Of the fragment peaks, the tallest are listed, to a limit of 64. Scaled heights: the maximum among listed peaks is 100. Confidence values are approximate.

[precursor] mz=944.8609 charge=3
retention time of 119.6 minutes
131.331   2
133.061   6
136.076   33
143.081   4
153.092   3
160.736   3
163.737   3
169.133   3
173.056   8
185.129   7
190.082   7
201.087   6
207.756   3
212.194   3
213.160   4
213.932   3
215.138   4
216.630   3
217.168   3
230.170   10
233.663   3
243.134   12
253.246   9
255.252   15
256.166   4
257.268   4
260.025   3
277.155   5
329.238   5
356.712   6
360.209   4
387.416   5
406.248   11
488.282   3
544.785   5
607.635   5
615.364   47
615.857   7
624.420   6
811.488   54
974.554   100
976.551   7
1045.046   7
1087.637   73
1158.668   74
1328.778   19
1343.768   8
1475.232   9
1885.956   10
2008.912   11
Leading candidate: (tmt)-VGTGAPVYLAAVLEYLAAEVLELAGN
ID confidence: high
Could also be: -
PTMs: a TMT 6/10/11-plex tag on the N-terminus | Formula: C128[13C]4H211N28[15N]O39 | Theoretical neutral mass: 2831.5524 Da | Share of listed intensity explained: 74% | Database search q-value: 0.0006 | Residues whose order the peaks leave open: G2-A5, P6-V7, A11-V12, L13-A24
Fragment annotation:
133.061  y1
136.076  imm(Y)
143.081  int(AA)
173.056  y2-NH3
185.129  int(LA)
190.082  y2
201.087  int(AE)
213.160  int(VL)
215.138  int(LE-CO)
230.170  cleaved tag
243.134  int(LE)
256.166  int(LAA)
277.155  int(YL)
329.238  b1
615.364  b5
811.488  b7
974.554  b8
1087.637  b9
1158.668  b10
1328.778  b12

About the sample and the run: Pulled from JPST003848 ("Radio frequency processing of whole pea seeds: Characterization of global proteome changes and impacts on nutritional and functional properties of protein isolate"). Taxon: Lathyrus oleraceus subsp. oleraceus. Sample conditions: material: seed protein isolate. Digestion was done with trypsin. The mass spectrometer used for acquisition was Q Exactive.